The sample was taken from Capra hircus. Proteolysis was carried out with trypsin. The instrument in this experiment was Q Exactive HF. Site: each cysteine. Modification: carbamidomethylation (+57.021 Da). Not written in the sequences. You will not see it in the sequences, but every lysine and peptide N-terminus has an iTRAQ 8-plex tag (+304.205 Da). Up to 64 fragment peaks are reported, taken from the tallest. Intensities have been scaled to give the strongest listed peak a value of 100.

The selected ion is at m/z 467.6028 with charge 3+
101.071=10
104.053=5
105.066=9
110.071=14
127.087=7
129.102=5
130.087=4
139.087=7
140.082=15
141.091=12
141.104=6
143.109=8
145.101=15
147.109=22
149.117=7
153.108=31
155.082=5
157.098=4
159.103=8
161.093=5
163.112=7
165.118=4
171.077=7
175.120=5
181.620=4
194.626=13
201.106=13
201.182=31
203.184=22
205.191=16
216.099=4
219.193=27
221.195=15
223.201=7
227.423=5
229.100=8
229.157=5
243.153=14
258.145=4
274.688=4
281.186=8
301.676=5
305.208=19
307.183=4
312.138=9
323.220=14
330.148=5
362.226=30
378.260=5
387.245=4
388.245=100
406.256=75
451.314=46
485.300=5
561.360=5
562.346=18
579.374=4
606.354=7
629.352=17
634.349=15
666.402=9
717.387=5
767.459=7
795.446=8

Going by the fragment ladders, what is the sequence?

A precursor at m/z 467.6028 with charge 3+ means a neutral mass of 1399.787 Da.

Reading from the C-terminal end, the y series starts at water plus a proton (19.018):
y1 451.314: +432.296 = K(+304.21)
y2 579.374: +128.060 = Q
y3 666.402: +87.028 = S
y4 767.459: +101.057 = T
Intact peptide (MH+) less the final y ion: 633.33 = a stretch that the mass alone does not identify

b series, N-terminal end first, starting from the mass of a proton (1.007):
b1 406.256: +405.249 = T with the terminal +304.21
b3 634.349: +228.093 = possibly D + L/I, or E + V, or M + P, or N + N

These steps get as far as T{228.093}TSQK, leaving the gaps open.

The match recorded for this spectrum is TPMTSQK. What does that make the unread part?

228.093 = PM (calculated 228.093)
The peptide's calculated mass is 1399.795 Da.

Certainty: 99%
Explained peaks:
406.256: b1
451.314: y1
305.208: whole tag
562.346: y2-NH3
634.349: b3
101.071: Q immonium
666.402: y3
767.459: y4
606.354: a3
330.148: internal PMT
104.053: M immonium
717.387: b4-H2O
378.260: a1
485.300: b2-H2O
561.360: y2-H2O
579.374: y2